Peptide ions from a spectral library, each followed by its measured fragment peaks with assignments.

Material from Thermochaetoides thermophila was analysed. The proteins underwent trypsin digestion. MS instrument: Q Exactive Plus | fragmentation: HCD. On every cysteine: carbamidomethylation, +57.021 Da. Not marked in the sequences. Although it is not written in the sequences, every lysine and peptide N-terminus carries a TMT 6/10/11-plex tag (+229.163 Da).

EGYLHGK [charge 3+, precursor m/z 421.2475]
110.071 565 imm. H
133.043 28
136.076 78 imm. Y
158.092 24
175.119 63
230.170 171 cleaved tag
271.702 36
285.681 269 y3²⁺
307.694 153
318.122 36
329.215 54
359.212 47 b1
365.208 163
375.228 31
376.275 107 y1
393.233 80
416.234 242 b2
432.294 40
433.296 999 y2
448.234 21
452.259 44
506.317 83
532.365 76
551.302 296 a3
551.824 21
552.315 74
552.827 55
553.830 61
570.356 174 y3
578.295 27
579.297 591 b3
597.357 29
647.393 44
664.387 111 a4
683.333 61
685.343 77
686.343 78
692.382 246 b4
712.383 65
729.410 19
Reliability: 0.99

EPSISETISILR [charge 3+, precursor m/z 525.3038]
102.055 102 imm. E
173.470 85
175.118 152 y1
187.144 103 int TI-CO
189.087 65 int SE-CO
199.071 63 int SE-H2O
201.123 54 int SI
213.086 44
215.139 35 int TI
217.081 121 int SE
230.170 47 cleaved tag
271.175 83 y2-NH3
271.659 44
288.202 88 y2
300.118 102
359.212 253 b1
363.204 83
372.209 56
401.286 135 y3
456.264 53 b2
478.250 32
488.318 999 y4
515.301 88 a3
542.294 45
543.296 843 b3
601.402 467 y5
628.385 216 a4
638.370 53 b4-H2O
656.380 577 b4
702.449 613 y6
725.402 246 b5-H2O
743.412 274 b5
813.481 107 y7-H2O
831.492 223 y7
844.460 48 a6
872.454 254 b6
900.513 179 y8-H2O
918.524 375 y8
955.491 178 b7-H2O
973.502 134 b7
Reliability: 0.99